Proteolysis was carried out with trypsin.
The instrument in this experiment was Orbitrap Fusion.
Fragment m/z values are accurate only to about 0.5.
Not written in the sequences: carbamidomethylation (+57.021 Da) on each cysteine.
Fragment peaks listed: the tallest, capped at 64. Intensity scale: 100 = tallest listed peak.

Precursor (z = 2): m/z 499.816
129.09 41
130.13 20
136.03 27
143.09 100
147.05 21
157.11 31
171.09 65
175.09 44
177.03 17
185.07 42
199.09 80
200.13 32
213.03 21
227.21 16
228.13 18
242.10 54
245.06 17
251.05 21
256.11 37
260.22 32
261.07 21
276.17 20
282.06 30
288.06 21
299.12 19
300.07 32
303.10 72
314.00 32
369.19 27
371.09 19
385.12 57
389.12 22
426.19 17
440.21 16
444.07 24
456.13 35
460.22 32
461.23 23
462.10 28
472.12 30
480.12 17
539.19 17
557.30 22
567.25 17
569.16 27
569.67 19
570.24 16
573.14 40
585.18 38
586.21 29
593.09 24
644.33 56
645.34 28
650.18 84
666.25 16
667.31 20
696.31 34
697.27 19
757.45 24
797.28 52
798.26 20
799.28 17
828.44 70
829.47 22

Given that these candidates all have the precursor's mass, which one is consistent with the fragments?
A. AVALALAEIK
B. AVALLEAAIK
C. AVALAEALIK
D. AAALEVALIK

Choice A (AVALALAEIK). b and y ions matched: 12 for A, 7 for B, 10 for C and 5 for D.

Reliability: 99%
Peak labels:
147.05  y1 +K
260.22  y2 +I
389.12  y3 +E
460.22  y4 +A
573.14  y5 +L
644.33  y6 +A
757.45  y7 +L
828.44  y8 +A
171.09  b2 +AV
242.10  b3 +A
426.19  b5 +LA
129.09  y1-H2O
143.09  a2
645.34  y6 isotope
829.47  y8 isotope